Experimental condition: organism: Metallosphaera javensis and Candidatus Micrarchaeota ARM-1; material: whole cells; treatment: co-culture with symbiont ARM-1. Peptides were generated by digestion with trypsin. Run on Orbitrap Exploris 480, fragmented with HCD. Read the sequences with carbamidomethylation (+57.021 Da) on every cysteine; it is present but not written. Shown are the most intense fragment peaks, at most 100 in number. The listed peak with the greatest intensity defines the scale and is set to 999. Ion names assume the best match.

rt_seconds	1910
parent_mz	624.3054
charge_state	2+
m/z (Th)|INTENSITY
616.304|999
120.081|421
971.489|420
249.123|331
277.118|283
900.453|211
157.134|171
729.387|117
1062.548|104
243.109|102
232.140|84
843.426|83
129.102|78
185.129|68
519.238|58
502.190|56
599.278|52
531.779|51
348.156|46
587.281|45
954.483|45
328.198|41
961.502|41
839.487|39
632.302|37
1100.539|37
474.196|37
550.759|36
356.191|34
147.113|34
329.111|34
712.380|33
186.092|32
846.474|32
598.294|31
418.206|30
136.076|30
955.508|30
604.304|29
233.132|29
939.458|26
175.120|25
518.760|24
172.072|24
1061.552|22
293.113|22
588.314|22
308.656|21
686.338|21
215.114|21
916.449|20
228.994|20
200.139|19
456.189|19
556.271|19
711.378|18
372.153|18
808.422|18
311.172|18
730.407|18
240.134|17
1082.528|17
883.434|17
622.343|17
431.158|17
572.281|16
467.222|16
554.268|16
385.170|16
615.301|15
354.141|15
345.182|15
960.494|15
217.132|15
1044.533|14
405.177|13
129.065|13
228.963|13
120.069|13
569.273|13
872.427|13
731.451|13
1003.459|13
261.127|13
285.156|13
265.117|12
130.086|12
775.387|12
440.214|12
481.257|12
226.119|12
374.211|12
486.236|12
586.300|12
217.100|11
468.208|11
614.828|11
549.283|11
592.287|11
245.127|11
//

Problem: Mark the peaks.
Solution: {"y6": 616.304, "imm(F)": 120.081, "y10": 971.489, "a2": 249.123, "b2": 277.118, "y9": 900.453, "y7": 729.387, "int(AGN)": 243.109, "y2": 232.140, "y8": 843.426, "b5-NH3": 502.190, "y6-NH3": 599.278, "b3": 348.156, "b6": 632.302, "y11": 1100.539, "y7-H2O 2+": 356.191, "y6-H2O": 598.294, "y4": 418.206, "a6": 604.304, "y1": 175.120, "int(GN)": 172.072, "y6 2+": 308.656, "y2-NH3": 215.114, "y7-H2O": 711.378, "int(EAGN)": 372.153, "y11-H2O": 1082.528, "y9-NH3": 883.434, "int(PTGE)": 385.170, "p-H2O 2+": 615.301, "b4": 405.177, "int(AG)": 129.065, "int(GNI)": 285.156}

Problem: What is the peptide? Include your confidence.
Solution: FEAGNIPTGEGR [very strong, 99%]

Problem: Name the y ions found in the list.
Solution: y1, y2, y4, y6, y7, y8, y9, y10 and y11.

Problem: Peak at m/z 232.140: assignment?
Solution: It is y2 at m/z 232.140: the last 2 residues (GR), charge 1+.

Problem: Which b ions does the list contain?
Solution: b2, b3, b4 and b6.